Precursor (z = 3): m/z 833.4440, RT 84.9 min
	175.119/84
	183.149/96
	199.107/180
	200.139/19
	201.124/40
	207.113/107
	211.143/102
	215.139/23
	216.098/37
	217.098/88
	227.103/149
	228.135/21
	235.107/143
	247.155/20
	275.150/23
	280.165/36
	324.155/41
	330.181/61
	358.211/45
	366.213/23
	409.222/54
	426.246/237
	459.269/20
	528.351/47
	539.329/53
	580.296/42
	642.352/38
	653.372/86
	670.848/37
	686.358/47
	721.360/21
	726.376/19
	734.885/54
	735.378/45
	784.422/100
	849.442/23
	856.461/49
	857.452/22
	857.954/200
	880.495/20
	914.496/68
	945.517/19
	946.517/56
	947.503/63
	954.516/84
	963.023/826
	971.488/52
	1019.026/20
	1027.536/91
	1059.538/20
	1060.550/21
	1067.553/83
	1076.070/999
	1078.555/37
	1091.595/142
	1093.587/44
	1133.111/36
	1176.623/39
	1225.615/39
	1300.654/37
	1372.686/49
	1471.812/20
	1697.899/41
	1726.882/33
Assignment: no peptide assigned

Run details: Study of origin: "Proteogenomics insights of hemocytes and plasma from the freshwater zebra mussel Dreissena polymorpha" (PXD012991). Material from Dreissena polymorpha was analysed. Proteins were digested with trypsin. MS instrument: Q Exactive.